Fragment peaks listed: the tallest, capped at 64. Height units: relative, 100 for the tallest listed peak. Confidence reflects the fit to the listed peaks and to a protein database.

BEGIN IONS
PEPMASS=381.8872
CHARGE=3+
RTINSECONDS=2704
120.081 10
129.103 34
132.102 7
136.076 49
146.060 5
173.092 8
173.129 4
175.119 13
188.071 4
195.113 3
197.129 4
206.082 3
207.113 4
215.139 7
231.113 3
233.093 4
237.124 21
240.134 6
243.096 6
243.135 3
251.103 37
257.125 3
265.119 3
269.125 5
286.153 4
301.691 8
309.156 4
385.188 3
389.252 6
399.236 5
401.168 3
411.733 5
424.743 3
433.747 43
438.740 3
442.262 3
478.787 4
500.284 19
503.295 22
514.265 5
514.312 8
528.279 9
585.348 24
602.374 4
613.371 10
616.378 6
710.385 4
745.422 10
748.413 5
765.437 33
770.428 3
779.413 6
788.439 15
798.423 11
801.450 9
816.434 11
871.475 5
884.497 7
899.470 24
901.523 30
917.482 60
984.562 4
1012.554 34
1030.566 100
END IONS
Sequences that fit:
1) LEREINRTI, confident, 98%
Chemical formula: C48H86N16O16; Monoisotopic mass: 1142.6408 Da; Precursor error: -0.9 ppm; Bond coverage: 7 of 8; Protein: Sorting nexin-19 (SNX19, Q92543); Location: 98-106; Protein's organism: Homo sapiens; Residues the ladder does not order: R7-T8
Peak assignments: 132.102 = y1 | 389.252 = y3 | 503.295 = y4 | 616.378 = y5 | 745.422 = y6 | 901.523 = y7 | 1030.566 = y8 | 243.135 = b2 | 399.236 = b3 | 528.279 = b4 | 1012.554 = b8 | 884.497 = y7-NH3 | 442.262 = y7-H2O++ | 215.139 = a2 | 500.284 = a4 | 984.562 = a8

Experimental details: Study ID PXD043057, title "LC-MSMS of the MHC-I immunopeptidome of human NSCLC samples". Organism(s): Homo sapiens. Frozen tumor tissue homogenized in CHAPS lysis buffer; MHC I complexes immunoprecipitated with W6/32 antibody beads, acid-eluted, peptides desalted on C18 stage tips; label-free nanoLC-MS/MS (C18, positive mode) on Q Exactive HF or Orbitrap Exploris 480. Sample details: material: lung tumor tissue; clinical group: non-small cell lung carcinoma; extract: MHC class I immunoprecipitation (W6/32), eluted peptides. No protease was added before measurement.